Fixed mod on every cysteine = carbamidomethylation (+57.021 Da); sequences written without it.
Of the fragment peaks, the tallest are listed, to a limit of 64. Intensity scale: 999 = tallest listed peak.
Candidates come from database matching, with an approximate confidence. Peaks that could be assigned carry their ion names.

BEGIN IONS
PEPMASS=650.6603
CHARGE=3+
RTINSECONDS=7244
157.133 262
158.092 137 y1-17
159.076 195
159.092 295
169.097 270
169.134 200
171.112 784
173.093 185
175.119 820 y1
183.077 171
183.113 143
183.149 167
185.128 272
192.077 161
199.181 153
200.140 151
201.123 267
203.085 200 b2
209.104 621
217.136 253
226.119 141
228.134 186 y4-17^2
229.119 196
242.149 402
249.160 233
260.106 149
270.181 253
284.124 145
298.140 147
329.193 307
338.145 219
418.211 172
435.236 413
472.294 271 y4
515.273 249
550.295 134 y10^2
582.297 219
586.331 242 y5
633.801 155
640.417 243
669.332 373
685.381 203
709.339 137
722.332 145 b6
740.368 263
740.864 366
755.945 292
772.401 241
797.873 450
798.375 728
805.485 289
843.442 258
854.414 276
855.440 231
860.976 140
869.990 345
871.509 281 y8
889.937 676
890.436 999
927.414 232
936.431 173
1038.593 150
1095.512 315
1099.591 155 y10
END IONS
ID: MAMIFQEPMTALNPVTR
Certainty: good
Close rivals: none
Mods: none | Precursor mass error: +0.9 ppm | Share of listed intensity explained: 14% | Bond coverage: 7 of 16 | Source protein: Oligopeptide ABC transporter, ATP-binding protein (SPO1213, Q5LU45) | Position in protein: 104-120 | Observed mass: 1948.959 Da
Likely also present: GVLMQVLDPAEESFPYR, charge 3, m/z 650.99; its peaks: 270.18 is b3 | 435.24 is y3 | 669.33 is y5 | 798.38 is y6 | 1095.51 is y9

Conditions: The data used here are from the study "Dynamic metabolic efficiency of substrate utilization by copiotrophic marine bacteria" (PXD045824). The study's record names Alteromonas macleodii and Ruegeria pomeroyi DSS-3. Conditions of this sample: strain: DSS-3; material: cells; medium: glucose + acetate. The digest was prepared with trypsin. Tandem mass spectra were obtained on Orbitrap Fusion.